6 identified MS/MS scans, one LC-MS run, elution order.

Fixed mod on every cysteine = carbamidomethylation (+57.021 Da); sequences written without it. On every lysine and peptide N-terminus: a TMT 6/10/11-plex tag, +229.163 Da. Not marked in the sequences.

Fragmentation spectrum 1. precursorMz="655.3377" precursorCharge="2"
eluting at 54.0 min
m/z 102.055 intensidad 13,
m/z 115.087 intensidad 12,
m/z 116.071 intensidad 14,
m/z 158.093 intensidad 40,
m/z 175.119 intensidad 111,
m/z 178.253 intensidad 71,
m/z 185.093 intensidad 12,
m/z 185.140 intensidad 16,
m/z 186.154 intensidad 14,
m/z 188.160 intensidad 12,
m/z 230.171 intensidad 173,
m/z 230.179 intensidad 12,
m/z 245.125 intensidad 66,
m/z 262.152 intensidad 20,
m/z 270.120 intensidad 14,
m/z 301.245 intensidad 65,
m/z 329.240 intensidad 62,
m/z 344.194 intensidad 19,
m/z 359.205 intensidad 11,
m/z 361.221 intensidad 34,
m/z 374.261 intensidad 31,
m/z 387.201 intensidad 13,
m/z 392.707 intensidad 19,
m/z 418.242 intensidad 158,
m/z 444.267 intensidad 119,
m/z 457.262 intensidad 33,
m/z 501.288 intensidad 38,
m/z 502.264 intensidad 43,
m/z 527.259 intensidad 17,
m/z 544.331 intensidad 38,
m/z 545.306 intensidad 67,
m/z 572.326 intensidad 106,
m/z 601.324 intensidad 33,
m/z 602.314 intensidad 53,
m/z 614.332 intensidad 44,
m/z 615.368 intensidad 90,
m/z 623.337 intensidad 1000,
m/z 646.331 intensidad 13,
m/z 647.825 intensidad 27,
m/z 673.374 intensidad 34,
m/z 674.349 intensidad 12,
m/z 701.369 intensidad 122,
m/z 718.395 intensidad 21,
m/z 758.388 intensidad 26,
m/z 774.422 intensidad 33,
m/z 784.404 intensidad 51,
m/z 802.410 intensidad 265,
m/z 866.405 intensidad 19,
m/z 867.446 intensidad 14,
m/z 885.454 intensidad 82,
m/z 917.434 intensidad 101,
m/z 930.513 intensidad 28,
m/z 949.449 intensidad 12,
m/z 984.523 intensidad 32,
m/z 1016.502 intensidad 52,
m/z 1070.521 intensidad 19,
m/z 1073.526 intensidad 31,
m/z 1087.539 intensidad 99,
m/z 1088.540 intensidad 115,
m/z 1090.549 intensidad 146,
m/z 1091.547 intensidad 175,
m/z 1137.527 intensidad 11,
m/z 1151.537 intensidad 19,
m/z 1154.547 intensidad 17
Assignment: VDGAETM[Oxidation]VSR
Chance of being right: 99%
Other possibilities: -
Bond coverage: 9 of 9
Neutral mass: 1308.661 Da
Order not shown by the fragments: none
Fragment annotation: 175.119 is y1; 262.152 is y2; 361.221 is y3; 866.405 is y8; 329.240 is b1; 444.267 is b2; 501.288 is b3; 572.326 is b4; 701.369 is b5; 802.410 is b6; 949.449 is b7; 158.093 is y1-NH3; 245.125 is y2-NH3; 344.194 is y3-NH3; 545.306 is y5-CH4SO; 674.349 is y6-CH4SO; 917.434 is y9-CH4SO; 784.404 is b6-H2O; 885.454 is b7-CH4SO; 984.523 is b8-CH4SO; 301.245 is a1; 544.331 is a4; 673.374 is a5; 774.422 is a6; 623.337 is precursor-CH4SO++; 646.331 is precursor-H2O++; 102.055 is Imm-E; 230.171 is whole tag

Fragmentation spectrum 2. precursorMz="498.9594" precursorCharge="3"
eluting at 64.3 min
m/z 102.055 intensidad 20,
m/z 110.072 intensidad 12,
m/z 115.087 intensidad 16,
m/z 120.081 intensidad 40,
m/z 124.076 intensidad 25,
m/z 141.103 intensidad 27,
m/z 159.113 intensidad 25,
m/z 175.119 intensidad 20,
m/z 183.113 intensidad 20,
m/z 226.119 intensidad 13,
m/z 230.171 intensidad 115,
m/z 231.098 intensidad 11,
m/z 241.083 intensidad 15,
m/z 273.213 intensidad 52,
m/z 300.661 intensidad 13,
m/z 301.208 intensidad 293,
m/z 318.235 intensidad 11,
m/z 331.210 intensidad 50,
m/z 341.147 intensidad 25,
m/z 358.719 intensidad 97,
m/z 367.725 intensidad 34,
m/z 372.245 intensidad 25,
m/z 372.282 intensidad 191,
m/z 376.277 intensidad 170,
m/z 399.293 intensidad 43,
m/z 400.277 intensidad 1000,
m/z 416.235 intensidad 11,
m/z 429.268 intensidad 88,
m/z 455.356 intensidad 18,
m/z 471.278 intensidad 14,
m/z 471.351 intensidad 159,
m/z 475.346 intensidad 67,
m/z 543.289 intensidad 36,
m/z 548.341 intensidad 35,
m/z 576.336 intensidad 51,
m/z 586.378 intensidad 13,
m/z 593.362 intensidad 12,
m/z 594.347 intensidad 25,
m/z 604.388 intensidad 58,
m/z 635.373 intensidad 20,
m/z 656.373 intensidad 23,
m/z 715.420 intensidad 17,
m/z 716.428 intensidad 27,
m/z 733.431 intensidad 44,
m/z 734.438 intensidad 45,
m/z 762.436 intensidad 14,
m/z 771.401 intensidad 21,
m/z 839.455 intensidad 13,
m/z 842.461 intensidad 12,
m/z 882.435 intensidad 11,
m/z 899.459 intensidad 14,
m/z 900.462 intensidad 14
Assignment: AAGFSVEEVK
Chance of being right: 99%
Other possibilities: -
Bond coverage: 8 of 9
Neutral mass: 1493.856 Da
Order not shown by the fragments: S5-V6
Fragment annotation: 376.277 is y1; 475.346 is y2; 604.388 is y3; 733.431 is y4; 301.208 is b1; 372.245 is b2; 429.268 is b3; 576.336 is b4; 762.436 is b6; 586.378 is y3-H2O; 715.420 is y4-H2O; 273.213 is a1; 548.341 is a4; 734.438 is a6; 102.055 is Imm-E; 120.081 is Imm-F; 230.171 is whole tag

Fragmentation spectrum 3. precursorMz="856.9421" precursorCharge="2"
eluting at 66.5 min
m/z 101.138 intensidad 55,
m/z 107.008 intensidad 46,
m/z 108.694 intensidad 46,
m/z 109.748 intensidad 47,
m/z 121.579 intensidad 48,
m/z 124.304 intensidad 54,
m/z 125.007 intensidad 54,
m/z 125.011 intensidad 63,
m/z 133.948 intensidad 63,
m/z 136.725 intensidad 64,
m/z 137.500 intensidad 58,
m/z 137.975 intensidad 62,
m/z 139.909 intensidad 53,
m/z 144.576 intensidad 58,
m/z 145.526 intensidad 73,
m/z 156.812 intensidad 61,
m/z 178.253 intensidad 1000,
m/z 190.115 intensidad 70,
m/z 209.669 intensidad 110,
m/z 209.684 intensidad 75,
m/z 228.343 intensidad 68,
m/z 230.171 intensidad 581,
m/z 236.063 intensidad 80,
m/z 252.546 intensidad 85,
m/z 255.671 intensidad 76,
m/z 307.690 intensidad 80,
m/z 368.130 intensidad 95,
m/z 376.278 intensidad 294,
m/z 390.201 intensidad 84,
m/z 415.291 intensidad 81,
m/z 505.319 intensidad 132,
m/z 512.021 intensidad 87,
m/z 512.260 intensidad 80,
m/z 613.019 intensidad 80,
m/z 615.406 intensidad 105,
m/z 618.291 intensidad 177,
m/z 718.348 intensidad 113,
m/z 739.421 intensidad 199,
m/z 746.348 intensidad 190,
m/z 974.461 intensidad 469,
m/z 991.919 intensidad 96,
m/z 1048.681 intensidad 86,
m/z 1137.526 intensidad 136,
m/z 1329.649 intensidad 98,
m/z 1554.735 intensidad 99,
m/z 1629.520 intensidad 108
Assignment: CNNQLDYAEK
Chance of being right: 99%
Other possibilities: -
Bond coverage: 7 of 9
Neutral mass: 1711.870 Da
Order not shown by the fragments: L5-D6
Fragment annotation: 376.278 is y1; 505.319 is y2; 739.421 is y4; 390.201 is b1; 618.291 is b3; 746.348 is b4; 974.461 is b6; 1137.526 is b7; 718.348 is a4; 230.171 is whole tag

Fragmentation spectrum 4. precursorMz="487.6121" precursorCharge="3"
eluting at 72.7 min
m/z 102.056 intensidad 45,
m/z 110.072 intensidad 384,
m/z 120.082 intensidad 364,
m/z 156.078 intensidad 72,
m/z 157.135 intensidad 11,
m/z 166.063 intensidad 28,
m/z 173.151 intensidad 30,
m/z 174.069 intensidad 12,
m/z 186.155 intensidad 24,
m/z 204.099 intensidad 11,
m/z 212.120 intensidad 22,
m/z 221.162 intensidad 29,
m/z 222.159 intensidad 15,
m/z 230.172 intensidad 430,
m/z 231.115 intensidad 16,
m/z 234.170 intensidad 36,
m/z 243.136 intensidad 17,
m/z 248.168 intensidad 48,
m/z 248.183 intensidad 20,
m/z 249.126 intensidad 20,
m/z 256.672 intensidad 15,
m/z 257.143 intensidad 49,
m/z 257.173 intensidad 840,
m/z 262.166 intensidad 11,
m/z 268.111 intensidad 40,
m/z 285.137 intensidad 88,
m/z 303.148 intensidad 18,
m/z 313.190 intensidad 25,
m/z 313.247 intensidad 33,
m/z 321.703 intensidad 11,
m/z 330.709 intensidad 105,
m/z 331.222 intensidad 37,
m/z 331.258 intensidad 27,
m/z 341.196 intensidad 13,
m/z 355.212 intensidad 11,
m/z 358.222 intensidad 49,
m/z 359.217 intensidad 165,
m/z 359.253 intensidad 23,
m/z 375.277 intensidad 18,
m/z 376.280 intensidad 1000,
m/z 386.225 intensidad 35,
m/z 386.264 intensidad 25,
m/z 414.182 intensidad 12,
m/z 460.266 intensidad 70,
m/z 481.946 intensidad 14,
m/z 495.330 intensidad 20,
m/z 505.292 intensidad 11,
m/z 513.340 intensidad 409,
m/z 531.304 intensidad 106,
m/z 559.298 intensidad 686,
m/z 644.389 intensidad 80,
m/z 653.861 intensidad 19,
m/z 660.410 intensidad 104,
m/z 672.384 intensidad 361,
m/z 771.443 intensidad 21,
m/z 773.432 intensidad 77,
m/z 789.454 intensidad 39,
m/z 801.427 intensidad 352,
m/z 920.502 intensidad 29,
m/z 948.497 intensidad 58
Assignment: EEALEFHK
Chance of being right: 99%
Other possibilities: -
Bond coverage: 6 of 7
Neutral mass: 1459.814 Da
Order not shown by the fragments: E2-A3
Fragment annotation: 376.280 is y1; 513.340 is y2; 257.173 is y2++; 660.410 is y3; 330.709 is y3++; 789.454 is y4; 359.217 is b1; 559.298 is b3; 672.384 is b4; 801.427 is b5; 948.497 is b6; 359.253 is y1-NH3; 495.330 is y2-H2O; 771.443 is y4-H2O; 386.225 is y4-H2O++; 331.222 is a1; 460.266 is a2; 531.304 is a3; 644.389 is a4; 773.432 is a5; 920.502 is a6; 243.136 is LE internal; 257.143 is FH-CO internal; 285.137 is FH internal; 414.182 is EFH internal; 102.056 is Imm-E; 110.072 is Imm-H; 120.082 is Imm-F; 230.172 is whole tag

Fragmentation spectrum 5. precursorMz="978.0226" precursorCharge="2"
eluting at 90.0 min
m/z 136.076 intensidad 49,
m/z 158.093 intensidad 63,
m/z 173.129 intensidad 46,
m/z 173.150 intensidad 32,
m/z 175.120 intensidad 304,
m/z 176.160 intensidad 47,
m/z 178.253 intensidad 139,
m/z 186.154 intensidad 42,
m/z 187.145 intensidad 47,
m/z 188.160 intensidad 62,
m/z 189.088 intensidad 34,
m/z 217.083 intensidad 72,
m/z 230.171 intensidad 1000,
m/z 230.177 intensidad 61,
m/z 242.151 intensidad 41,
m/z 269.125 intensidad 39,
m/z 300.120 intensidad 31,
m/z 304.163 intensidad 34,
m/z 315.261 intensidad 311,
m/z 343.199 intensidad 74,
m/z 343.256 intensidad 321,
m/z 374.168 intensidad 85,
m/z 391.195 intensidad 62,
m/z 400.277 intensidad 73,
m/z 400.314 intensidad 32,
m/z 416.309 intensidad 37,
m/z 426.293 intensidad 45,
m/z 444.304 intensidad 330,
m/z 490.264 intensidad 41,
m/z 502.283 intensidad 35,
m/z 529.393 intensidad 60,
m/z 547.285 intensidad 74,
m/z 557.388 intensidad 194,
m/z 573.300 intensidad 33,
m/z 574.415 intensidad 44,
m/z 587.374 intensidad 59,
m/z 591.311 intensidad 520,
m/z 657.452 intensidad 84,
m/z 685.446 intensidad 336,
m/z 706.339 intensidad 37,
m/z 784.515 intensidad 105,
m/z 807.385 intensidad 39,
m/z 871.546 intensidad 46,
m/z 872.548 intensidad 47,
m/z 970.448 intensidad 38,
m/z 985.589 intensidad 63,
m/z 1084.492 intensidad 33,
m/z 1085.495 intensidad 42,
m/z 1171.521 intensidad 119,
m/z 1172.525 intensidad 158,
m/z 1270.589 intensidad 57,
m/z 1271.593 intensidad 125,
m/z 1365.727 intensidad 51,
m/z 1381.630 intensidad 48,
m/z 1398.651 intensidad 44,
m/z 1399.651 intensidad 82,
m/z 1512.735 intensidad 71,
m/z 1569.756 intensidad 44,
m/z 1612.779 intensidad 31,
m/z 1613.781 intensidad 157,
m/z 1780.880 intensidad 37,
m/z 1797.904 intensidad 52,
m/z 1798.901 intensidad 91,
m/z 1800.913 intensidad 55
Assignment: ITLQVSNYTDTVSER
Chance of being right: 99%
Other possibilities: -
Bond coverage: 14 of 14
Neutral mass: 1954.031 Da
Order not shown by the fragments: none
Fragment annotation: 175.120 is y1; 304.163 is y2; 391.195 is y3; 490.264 is y4; 591.311 is y5; 706.339 is y6; 807.385 is y7; 970.448 is y8; 1084.492 is y9; 1171.521 is y10; 1270.589 is y11; 1398.651 is y12; 1612.779 is y14; 343.256 is b1; 444.304 is b2; 557.388 is b3; 685.446 is b4; 784.515 is b5; 871.546 is b6; 985.589 is b7; 158.093 is y1-NH3; 374.168 is y3-NH3; 573.300 is y5-H2O; 1381.630 is y12-NH3; 426.293 is b2-H2O; 315.261 is a1; 416.309 is a2; 529.393 is a3; 657.452 is a4; 189.088 is TD-CO internal; 217.083 is TD internal; 242.151 is LQ internal; 343.199 is TLQ internal; 136.076 is Imm-Y; 230.171 is whole tag; 872.548 is b6 isotope; 1085.495 is y9 isotope; 1172.525 is y10 isotope

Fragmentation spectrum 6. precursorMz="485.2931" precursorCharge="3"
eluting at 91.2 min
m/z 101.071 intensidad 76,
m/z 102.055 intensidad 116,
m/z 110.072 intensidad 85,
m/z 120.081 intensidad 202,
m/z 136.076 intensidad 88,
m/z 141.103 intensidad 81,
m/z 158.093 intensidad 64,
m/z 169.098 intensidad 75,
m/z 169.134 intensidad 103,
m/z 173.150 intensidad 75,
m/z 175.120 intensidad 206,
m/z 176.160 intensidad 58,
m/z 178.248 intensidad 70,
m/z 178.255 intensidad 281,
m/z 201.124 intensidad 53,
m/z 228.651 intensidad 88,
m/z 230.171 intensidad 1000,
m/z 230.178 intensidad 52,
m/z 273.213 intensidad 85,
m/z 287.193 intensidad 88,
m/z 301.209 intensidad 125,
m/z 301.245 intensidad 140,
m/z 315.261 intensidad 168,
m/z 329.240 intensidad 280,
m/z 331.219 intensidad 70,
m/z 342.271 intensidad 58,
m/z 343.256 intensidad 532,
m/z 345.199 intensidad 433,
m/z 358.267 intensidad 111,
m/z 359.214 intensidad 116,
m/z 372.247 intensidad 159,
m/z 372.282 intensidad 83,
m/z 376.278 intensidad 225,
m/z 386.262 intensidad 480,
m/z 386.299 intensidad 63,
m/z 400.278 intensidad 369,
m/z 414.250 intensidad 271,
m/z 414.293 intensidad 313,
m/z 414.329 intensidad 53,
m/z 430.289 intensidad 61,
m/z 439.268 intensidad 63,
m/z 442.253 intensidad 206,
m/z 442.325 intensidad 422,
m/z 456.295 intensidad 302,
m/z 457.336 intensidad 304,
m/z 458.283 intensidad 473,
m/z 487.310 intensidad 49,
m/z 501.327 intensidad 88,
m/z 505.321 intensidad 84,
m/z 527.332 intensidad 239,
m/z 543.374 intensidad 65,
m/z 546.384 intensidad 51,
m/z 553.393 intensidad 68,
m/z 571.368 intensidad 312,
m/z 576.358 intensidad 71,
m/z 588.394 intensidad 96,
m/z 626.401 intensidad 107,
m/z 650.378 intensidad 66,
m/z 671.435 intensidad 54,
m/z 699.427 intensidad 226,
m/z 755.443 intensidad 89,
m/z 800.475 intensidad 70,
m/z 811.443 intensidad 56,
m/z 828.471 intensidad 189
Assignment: VELQEVAPALR
Chance of being right: 99%
Other possibilities: -
Bond coverage: 8 of 10
Neutral mass: 1452.857 Da
Order not shown by the fragments: P8-L10
Fragment annotation: 175.120 is y1; 456.295 is y4; 228.651 is y4++; 527.332 is y5; 626.401 is y6; 755.443 is y7; 442.253 is y8++; 329.240 is b1; 458.283 is b2; 571.368 is b3; 699.427 is b4; 828.471 is b5; 158.093 is y1-NH3; 439.268 is y4-NH3; 811.443 is b5-NH3; 301.245 is a1; 430.289 is a2; 543.374 is a3; 671.435 is a4; 800.475 is a5; 101.071 is Imm-Q; 102.055 is Imm-E; 230.171 is whole tag

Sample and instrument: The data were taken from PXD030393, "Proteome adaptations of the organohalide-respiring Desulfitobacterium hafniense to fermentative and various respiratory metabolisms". The sample was prepared from Desulfitobacterium hafniense DCB-2. Protease: trypsin. Measured on Orbitrap Fusion Lumos (HCD).